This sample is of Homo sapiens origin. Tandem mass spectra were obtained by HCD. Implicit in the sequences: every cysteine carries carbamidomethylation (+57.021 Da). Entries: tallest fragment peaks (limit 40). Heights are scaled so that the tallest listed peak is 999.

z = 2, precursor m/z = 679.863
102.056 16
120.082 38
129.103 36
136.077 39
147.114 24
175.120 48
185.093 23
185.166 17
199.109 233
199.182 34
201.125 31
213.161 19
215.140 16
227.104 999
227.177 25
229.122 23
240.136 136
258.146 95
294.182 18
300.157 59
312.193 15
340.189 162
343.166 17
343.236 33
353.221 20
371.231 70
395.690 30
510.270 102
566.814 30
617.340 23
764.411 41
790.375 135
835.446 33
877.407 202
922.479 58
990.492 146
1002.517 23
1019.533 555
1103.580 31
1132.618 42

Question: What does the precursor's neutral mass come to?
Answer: Computed: 1357.711 Da. Method: (m/z − 1.00728) × 2.

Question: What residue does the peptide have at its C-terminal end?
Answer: Arginine, i.e. R.

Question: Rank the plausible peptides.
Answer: PEIPSAFNSLQR
ID confidence: 0.99

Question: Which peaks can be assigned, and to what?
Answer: 227.104 = b2, 1019.533 = y9, 199.109 = a2, 340.189 = b3, 510.270 = y9^2, 922.479 = y8, 175.120 = y1, 1132.618 = y10, 764.411 = y6, 120.082 = imm. F, 835.446 = y7, 201.125 = internal SL, 566.814 = y10^2, 617.340 = y5, 185.093 = internal PS, 102.056 = imm. E, 312.193 = a3

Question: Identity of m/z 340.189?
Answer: Peak at m/z 340.189, assigned b3: the first 3 residues (PEI), charge 1+.

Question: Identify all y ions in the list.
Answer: y1, y5, y6, y7, y8, y9 and y10.

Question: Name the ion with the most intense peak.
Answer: The ion observed at m/z 227.104 is b2. It represents the first 2 residues (PE), charge 1+.

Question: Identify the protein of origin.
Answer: ADP-ribosylhydrolase ARH3 (ADPRS, Q9NX46), residues 292 to 303.